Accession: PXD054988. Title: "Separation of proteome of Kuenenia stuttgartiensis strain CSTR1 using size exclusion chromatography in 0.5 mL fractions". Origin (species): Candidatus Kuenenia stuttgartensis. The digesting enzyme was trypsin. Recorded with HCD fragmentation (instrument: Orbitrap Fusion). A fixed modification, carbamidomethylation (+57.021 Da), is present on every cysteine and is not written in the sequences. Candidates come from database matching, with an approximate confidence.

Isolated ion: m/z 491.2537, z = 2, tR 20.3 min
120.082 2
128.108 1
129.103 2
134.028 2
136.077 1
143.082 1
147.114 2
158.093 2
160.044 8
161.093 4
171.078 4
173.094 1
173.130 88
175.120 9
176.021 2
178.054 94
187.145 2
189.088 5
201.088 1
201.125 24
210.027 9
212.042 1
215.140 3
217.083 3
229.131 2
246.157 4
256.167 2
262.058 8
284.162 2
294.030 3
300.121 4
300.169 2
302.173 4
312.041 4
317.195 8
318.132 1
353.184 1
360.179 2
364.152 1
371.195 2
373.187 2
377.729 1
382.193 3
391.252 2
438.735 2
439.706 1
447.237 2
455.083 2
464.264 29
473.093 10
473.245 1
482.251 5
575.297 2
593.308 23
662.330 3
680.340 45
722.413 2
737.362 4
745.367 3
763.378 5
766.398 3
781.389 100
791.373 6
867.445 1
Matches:
- SLTSEFAAR - 99%
Precursor error: +0.1 ppm; Share of listed intensity explained: 68%; Bonds covered: 7 of 8; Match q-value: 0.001; Protein match: ATP synthase gamma chain (atpG, A0A6G7GQ44)
Peaks accounted for: immonium F 120.082 | internal AA 143.082 | y1-NH3 158.093 | internal TS-CO 161.093 | internal TS-H2O 171.078 | a2 173.130 | y1 175.120 | internal LT-CO 187.145 | internal TS 189.088 | b2 201.125 | internal LT 215.140 | internal SE 217.083 | y2-NH3 229.131 | y2 246.157 | b3-H2O 284.162 | internal TSE-H2O 300.121 | y3-NH3 300.169 | b3 302.173 | y3 317.195 | internal TSE 318.132 | internal SEF 364.152 | b4-H2O 371.195 | y7-H2O 2+ 382.193 | y8-H2O 2+ 438.735 | y4-NH3 447.237 | y4 464.264 | parent-H2O 2+ 482.251 | y5-H2O 575.297 | y5 593.308 | y6-H2O 662.330 | y6 680.340 | y7-H2O 763.378 | y7 781.389